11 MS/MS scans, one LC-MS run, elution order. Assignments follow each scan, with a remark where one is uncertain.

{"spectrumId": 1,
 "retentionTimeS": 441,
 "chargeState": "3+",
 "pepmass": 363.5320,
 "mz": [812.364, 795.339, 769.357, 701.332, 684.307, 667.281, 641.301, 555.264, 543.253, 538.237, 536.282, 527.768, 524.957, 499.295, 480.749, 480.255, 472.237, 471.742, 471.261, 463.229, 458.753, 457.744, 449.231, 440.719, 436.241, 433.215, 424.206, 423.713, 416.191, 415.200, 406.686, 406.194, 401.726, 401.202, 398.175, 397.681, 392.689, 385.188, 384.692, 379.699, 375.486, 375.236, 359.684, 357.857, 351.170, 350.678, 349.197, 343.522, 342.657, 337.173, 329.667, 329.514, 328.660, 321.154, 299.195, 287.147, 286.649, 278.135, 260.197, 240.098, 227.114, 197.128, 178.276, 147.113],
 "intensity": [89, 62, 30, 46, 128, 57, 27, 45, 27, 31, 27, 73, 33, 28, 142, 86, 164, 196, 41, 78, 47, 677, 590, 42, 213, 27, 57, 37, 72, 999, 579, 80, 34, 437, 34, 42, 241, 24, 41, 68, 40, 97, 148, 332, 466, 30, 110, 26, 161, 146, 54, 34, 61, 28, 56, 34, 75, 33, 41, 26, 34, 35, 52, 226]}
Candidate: [Carbamyl]-SREREQIK
Match confidence: good
Alternative assignments: none
Elemental formula: C43H77N17O16
Mass error: +0.7 ppm
Share of listed intensity explained: 47%
Protein match: Keratin, type II cytoskeletal 1 (KRT1, P04264)
Residues: 178-185
Taxon: Homo sapiens
Matched peaks: 147.113 is y(1), 260.197 is y(2), 278.135 is b(4)-NH3++, 286.649 is b(4)++, 287.147 is b(2), 342.657 is b(5)-NH3++, 351.170 is b(5)++, 357.857 is parent-NH3+++, 398.175 is b(3)-H2O, 401.726 is y(6)++, 406.194 is b(6)-H2O++, 406.686 is b(6)-NH3++, 415.200 is b(6)++, 416.191 is b(3), 463.229 is b(7)-NH3++, 471.261 is y(7)-NH3++, 471.742 is b(7)++, 543.253 is internal EREQ, 555.264 is b(4)-NH3, 684.307 is b(5)-NH3, 701.332 is b(5), 812.364 is b(6)-NH3

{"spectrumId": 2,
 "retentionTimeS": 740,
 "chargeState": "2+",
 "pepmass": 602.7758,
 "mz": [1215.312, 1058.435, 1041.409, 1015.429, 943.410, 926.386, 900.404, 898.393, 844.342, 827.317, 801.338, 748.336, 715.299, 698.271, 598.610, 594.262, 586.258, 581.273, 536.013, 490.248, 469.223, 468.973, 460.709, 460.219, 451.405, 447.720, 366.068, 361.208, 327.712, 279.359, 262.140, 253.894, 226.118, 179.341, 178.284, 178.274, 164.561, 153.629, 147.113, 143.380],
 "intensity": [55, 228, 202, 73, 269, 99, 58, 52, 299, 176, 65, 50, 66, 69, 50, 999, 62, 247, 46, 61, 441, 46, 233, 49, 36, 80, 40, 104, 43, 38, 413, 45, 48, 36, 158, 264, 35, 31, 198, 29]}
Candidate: [Carbamyl]-RQEEEEVDK
Match confidence: good
Alternative assignments: none
Elemental formula: C47H77N15O22
Mass error: +0.2 ppm
Share of listed intensity explained: 59%
Matched peaks: 147.113 is y(1), 262.140 is y(2), 361.208 is y(3), 490.248 is y(4), 586.258 is b(4), 594.262 is parent-NH3++, 698.271 is b(5)-NH3, 715.299 is b(5), 748.336 is y(6), 827.317 is b(6)-NH3, 844.342 is b(6), 926.386 is b(7)-NH3, 943.410 is b(7), 1041.409 is b(8)-NH3, 1058.435 is b(8)

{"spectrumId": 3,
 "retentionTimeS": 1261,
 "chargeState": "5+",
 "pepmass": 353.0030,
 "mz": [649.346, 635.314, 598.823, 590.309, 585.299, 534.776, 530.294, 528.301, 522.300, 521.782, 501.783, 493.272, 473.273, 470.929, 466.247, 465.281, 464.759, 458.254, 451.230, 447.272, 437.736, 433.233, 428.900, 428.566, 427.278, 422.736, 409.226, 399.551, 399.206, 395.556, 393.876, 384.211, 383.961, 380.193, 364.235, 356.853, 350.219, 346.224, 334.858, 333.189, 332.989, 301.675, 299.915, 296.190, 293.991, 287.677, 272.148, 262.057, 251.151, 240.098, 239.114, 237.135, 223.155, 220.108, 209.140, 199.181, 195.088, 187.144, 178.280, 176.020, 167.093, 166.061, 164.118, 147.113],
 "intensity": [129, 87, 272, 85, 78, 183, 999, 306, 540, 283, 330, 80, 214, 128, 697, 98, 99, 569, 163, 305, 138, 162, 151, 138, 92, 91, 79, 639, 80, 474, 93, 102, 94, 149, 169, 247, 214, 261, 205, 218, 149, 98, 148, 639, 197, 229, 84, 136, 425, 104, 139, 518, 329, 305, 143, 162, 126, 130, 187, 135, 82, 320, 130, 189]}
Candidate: VHLLTHGGGQGRRPFK with an M+1 precursor
Match confidence: firm
Alternative assignments: none
Elemental formula: C78H126N28O19
Share of listed intensity explained: 37%
Protein match: Zinc finger protein ZXDC (ZXDC, Q2QGD7)
Residues: 194-209
Taxon: Homo sapiens
Matched peaks: 147.113 is y(1), 209.140 is a(2), 237.135 is b(2), 332.989 is y(15)^5, 333.189 is y(15)^5 iso1, 334.858 is y(9)+++, 350.219 is b(3), 364.235 is internal HLL, 399.551 is y(11)+++, 433.233 is y(12)+++, 464.759 is y(8)-NH3++, 465.281 is internal HLLT, 470.929 is y(13)+++, 473.273 is y(8)++, 493.272 is y(9)-NH3++, 501.783 is y(9)++, 521.782 is y(10)-NH3++, 530.294 is y(10)++, 590.309 is y(11)-NH3++, 598.823 is y(11)++, 649.346 is y(12)++

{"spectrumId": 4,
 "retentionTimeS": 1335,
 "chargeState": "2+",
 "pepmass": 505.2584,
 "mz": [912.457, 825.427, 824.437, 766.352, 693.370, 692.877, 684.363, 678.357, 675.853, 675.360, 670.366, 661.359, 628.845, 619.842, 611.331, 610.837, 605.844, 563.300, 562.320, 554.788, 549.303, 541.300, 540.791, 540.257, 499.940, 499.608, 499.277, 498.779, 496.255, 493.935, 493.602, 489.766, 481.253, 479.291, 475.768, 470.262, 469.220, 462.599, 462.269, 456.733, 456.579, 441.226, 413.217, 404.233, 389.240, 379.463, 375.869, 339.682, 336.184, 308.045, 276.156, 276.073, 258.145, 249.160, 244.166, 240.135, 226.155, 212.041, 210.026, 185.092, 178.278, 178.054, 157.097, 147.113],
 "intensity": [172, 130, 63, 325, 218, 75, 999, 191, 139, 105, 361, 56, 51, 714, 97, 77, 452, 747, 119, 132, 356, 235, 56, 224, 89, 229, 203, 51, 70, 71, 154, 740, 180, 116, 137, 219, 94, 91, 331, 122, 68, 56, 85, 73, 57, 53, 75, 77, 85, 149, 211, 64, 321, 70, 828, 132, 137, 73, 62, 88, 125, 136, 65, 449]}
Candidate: PSFHAPEPK
Match confidence: firm
Alternative assignments: none
Elemental formula: C47H68N12O13
Mass error: -0.6 ppm
Share of listed intensity explained: 28%
Matched peaks: 147.113 is y(1), 157.097 is a(2), 185.092 is b(2), 226.155 is y(2)-H2O, 244.166 is y(2), 339.682 is y(6)++, 413.217 is y(7)++, 441.226 is a(4), 456.733 is y(8)++, 469.220 is b(4), 470.262 is y(4), 496.255 is parent-H2O++, 540.257 is b(5), 541.300 is y(5), 678.357 is y(6), 766.352 is b(7), 825.427 is y(7), 912.457 is y(8)

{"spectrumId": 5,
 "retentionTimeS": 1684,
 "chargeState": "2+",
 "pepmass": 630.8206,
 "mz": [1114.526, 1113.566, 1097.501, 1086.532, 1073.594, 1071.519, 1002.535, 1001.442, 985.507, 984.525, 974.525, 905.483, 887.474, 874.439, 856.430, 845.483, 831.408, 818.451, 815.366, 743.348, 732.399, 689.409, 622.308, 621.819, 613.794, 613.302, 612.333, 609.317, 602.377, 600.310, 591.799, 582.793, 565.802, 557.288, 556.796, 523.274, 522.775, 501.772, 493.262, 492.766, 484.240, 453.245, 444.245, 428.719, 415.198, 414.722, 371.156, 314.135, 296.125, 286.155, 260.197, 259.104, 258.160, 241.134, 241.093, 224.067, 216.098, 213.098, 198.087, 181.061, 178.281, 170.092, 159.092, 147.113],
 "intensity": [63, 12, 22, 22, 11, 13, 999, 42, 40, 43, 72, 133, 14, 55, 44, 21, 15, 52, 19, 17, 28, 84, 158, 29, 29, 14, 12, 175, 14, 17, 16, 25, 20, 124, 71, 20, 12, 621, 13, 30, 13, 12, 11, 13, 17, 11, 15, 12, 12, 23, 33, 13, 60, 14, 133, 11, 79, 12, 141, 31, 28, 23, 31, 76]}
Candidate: [Carbamyl]-SQPSESRWLK
Match confidence: good
Alternative assignments: none
Elemental formula: C54H85N17O18
Mass error: +0.6 ppm
Share of listed intensity explained: 73%
Protein match: MRN complex-interacting protein (MRNIP, Q6NTE8)
Residues: 100-109
Taxon: Homo sapiens
Matched peaks: 147.113 is y(1), 159.092 is imm. W, 241.093 is b(2)-H2O, 259.104 is b(2), 260.197 is y(2), 296.125 is internal PSE-H2O, 314.135 is internal PSE, 444.245 is y(7)-H2O++, 453.245 is y(7)++, 492.766 is y(8)-H2O++, 493.262 is y(8)-NH3++, 501.772 is y(8)++, 556.796 is y(9)-H2O++, 557.288 is y(9)-NH3++, 565.802 is y(9)++, 602.377 is y(4), 621.819 is parent-H2O++, 622.308 is parent-NH3++, 689.409 is y(5), 743.348 is internal PSESRW, 815.366 is b(7), 818.451 is y(6), 887.474 is y(7)-H2O, 905.483 is y(7), 984.525 is y(8)-H2O, 985.507 is y(8)-NH3, 1001.442 is b(8), 1002.535 is y(8), 1086.532 is a(9), 1097.501 is b(9)-NH3, 1113.566 is y(9)-NH3, 1114.526 is b(9)

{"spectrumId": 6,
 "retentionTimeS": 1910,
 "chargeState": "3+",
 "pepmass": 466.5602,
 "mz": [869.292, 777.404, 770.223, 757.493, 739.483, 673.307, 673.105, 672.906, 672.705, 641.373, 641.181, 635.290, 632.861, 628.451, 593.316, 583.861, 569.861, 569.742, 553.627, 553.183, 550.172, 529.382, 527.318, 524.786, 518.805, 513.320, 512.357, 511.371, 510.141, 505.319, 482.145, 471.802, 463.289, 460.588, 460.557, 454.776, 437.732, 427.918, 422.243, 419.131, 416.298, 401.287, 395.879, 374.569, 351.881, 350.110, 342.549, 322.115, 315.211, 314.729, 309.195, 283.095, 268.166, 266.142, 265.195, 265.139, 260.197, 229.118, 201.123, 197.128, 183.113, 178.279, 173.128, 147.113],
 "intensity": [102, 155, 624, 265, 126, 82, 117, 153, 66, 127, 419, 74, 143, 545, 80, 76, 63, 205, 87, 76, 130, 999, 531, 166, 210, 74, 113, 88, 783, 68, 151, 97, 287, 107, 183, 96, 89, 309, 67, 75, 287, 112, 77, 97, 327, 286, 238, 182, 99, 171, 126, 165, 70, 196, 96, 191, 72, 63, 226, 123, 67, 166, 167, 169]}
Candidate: DN[Ammonia-loss]HC[Carbamidomethyl]MEVIRLK
Match confidence: fair
Alternative assignments: none
Matched peaks: 147.113 is y(1), 201.123 is internal EV-CO, 229.118 is internal EV, 260.197 is y(2), 265.195 is y(4)++, 314.729 is y(5)++, 322.115 is a(3), 350.110 is b(3), 395.879 is y(9)+++, 416.298 is y(3), 460.557 is parent-H2O+++, 482.145 is a(4), 510.141 is b(4), 511.371 is y(4)-H2O, 512.357 is y(4)-NH3, 524.786 is y(8)++, 529.382 is y(4), 569.742 is b(9)++, 593.316 is y(9)++, 628.451 is y(5), 641.181 is b(5), 739.483 is y(6)-H2O, 757.493 is y(6), 770.223 is b(6), 869.292 is b(7)

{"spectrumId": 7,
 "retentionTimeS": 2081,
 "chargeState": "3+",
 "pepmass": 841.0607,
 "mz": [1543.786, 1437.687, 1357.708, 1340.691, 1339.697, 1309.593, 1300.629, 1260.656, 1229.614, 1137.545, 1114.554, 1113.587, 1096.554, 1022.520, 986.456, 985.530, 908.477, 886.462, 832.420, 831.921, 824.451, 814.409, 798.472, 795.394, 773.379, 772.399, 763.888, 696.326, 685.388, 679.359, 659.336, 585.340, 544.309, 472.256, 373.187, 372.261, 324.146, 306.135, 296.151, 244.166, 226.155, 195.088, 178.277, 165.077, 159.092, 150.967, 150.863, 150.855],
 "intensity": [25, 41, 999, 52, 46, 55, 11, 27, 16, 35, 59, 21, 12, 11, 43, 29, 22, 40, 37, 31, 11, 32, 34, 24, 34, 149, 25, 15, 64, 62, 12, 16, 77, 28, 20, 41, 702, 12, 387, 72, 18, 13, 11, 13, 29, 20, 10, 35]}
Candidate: GPSC[Carbamidomethyl]VRSPISTDEC[Carbamidomethyl]SIQELEQK with an M+1 precursor
Match confidence: tentative
Alternative assignments: QNDLGGC[Carbamidomethyl]NGTSSM[Oxidation]AVIKDYYALK, speculative
Matched peaks, taking the likeliest candidate: -

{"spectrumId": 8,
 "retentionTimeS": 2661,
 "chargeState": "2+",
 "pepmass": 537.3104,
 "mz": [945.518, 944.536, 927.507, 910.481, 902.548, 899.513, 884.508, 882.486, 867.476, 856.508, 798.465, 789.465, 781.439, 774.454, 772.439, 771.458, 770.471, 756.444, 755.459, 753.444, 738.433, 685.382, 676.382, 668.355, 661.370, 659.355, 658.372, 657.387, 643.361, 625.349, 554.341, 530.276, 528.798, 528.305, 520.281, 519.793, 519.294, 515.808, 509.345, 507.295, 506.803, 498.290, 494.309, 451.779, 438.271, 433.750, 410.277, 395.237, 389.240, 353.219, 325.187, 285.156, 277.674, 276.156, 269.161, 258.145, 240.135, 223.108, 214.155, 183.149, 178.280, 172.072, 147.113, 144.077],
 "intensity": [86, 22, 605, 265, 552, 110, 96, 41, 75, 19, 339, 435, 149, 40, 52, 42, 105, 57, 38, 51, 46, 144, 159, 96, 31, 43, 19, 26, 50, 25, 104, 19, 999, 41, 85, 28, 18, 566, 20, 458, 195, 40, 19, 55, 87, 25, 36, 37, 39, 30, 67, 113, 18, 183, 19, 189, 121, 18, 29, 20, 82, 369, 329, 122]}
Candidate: [Carbamyl]-QILRMLEK
Match confidence: good
Alternative assignments: none
Elemental formula: C46H84N14O13S
Mass error: -0.0 ppm
Share of listed intensity explained: 70%
Matched peaks: 144.077 is a(1), 147.113 is y(1), 172.072 is b(1), 258.145 is y(2)-H2O, 269.161 is b(4)-NH3++, 276.156 is y(2), 277.674 is b(4)++, 285.156 is b(2), 389.240 is y(3), 395.237 is y(6)++, 451.779 is y(7)++, 520.281 is y(4), 528.305 is parent-H2O++, 528.798 is parent-NH3++, 530.276 is internal RMLE, 554.341 is b(4), 657.387 is a(5), 658.372 is y(5)-H2O, 659.355 is y(5)-NH3, 668.355 is b(5)-NH3, 676.382 is y(5), 685.382 is b(5), 770.471 is a(6), 771.458 is y(6)-H2O, 772.439 is y(6)-NH3, 781.439 is b(6)-NH3, 789.465 is y(6), 798.465 is b(6), 899.513 is a(7), 902.548 is y(7), 910.481 is b(7)-NH3, 927.507 is b(7)

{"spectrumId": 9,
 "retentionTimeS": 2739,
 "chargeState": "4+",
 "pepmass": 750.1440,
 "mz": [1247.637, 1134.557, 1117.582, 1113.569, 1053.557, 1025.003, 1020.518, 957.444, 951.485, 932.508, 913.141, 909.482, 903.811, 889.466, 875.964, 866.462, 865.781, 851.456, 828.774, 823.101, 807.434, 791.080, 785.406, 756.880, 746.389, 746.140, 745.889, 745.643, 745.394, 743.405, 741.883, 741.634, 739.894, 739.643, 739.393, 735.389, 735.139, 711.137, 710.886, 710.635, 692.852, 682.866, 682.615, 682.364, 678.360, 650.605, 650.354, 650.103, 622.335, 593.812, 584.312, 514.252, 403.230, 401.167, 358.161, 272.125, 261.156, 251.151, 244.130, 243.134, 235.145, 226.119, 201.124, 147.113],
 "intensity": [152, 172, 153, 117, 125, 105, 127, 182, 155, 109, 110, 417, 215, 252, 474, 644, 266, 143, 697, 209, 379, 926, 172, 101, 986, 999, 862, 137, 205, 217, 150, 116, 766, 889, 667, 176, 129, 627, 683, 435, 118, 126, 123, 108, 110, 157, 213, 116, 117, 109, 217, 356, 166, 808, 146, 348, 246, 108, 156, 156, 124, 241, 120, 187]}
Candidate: [Carbamyl]-DLEILHQQNIHQLQNRLSELEAANK
Match confidence: fair
Alternative assignments: none
Matched peaks: 147.113 is y(1), 201.124 is internal LS, 243.134 is internal LE, 244.130 is a(2), 251.151 is internal LH, 261.156 is y(2), 272.125 is b(2), 401.167 is b(3), 403.230 is y(4), 514.252 is b(4), 584.312 is y(15)+++, 650.103 is y(22)++++, 650.354 is y(22)++++ iso1, 650.605 is y(22)++++ iso2, 682.364 is y(23)++++, 682.615 is y(23)++++ iso1, 682.866 is y(23)++++ iso2, 692.852 is b(11)++, 710.635 is y(24)++++, 710.886 is y(24)++++ iso1, 711.137 is y(24)++++ iso2, 743.405 is y(13)++, 745.394 is y(19)+++, 745.643 is parent-H2O++++, 745.889 is parent-NH3++++, 746.140 is parent-NH3++++ iso1, 746.389 is b(6)-H2O, 756.880 is b(12)++, 791.080 is y(20)+++, 807.434 is y(14)++, 828.774 is y(21)+++, 865.781 is b(21)+++, 866.462 is y(22)+++, 875.964 is y(15)++, 889.466 is b(22)+++, 909.482 is y(23)+++, 913.141 is b(23)+++, 932.508 is y(16)++, 1020.518 is b(8), 1053.557 is y(18)++, 1117.582 is y(19)++, 1134.557 is b(9), 1247.637 is b(10)

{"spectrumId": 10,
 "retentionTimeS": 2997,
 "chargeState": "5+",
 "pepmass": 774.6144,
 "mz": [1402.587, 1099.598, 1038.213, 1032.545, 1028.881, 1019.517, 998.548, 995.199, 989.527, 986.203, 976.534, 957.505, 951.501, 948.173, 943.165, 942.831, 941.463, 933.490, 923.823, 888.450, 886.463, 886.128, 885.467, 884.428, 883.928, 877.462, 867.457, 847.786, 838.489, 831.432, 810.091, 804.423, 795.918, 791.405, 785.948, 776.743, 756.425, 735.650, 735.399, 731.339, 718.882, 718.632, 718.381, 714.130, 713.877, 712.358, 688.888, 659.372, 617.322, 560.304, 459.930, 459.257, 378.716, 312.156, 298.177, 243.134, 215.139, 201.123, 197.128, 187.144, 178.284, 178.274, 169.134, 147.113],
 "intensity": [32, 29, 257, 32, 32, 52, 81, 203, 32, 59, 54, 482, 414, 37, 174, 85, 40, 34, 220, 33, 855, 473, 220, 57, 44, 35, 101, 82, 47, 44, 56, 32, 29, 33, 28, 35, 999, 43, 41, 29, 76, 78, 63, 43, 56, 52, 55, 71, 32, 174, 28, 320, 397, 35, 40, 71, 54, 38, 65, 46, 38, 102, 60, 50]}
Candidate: DRSGLYVIDLTRAEGENRPIATLDLTLEPVTPSQK with an M+1 precursor
Match confidence: good
Alternative assignments: none
Elemental formula: C168H279N47O57
Share of listed intensity explained: 73%
Protein match: SUMO-interacting motif-containing protein 1 (SIMC1, Q8NDZ2)
Residues: 39-73
Taxon: Homo sapiens
Matched peaks: 147.113 is y(1), 169.134 is internal PV-CO, 187.144 is internal LT-CO, 197.128 is internal PV, 201.123 is internal VT, 215.139 is internal LT, 243.134 is internal LE, 298.177 is internal PVT, 378.716 is y(7)++, 459.257 is y(4), 560.304 is y(5), 617.322 is b(11)++, 659.372 is y(6), 756.425 is y(7), 791.405 is b(7), 810.091 is b(22)+++, 847.786 is b(23)+++, 867.457 is y(8)-H2O, 885.467 is y(8), 886.128 is b(24)+++, 886.463 is b(24)+++ iso1, 888.450 is b(16)++, 923.823 is b(25)+++, 957.505 is b(26)+++, 995.199 is b(27)+++, 998.548 is y(9), 1019.517 is b(9), 1038.213 is b(28)+++, 1099.598 is y(10)

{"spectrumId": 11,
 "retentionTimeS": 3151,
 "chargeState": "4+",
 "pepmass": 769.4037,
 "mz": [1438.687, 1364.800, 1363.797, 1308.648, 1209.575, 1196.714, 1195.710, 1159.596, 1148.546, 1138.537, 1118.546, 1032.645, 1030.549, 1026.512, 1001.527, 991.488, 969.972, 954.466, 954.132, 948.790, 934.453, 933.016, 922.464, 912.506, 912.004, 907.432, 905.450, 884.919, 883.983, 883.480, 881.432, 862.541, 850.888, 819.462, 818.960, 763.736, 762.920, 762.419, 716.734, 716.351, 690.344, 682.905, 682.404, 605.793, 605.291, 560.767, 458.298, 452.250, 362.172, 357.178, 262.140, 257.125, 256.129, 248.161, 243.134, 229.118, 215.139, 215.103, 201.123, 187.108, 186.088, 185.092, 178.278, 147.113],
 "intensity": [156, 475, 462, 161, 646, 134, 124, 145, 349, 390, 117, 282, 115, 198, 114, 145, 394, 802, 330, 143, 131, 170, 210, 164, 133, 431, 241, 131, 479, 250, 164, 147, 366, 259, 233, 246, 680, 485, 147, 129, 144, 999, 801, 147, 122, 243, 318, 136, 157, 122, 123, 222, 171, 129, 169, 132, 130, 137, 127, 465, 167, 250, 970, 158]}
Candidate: [Carbamyl]-AAATIVHDTSEAVELC[Carbamidomethyl]PAYGLYLKPITK
Match confidence: tentative
Alternative assignments: none
Matched peaks: 147.113 is y(1), 186.088 is b(2), 248.161 is y(2), 257.125 is b(3), 458.298 is y(4), 605.793 is b(12)++, 682.404 is y(12)++, 682.905 is y(12)++ iso1, 762.419 is y(13)++, 762.920 is y(13)++ iso1, 818.960 is y(14)++, 819.462 is y(14)++ iso1, 862.541 is y(7), 883.480 is y(15)++, 883.983 is y(15)++ iso1, 905.450 is b(25)+++, 933.016 is y(16)++, 1032.645 is y(9), 1195.710 is y(10), 1196.714 is y(10) iso1, 1363.797 is y(12), 1364.800 is y(12) iso1, 1438.687 is b(14)

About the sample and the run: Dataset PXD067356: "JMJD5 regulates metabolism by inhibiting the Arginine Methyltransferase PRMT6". The study's record names Homo sapiens and Mus musculus. Sample conditions: genotype: JMJD5 catalytically dead mutant. Enzyme used for proteolysis: trypsin. Fragmentation by HCD; spectra measured on Orbitrap Fusion Lumos.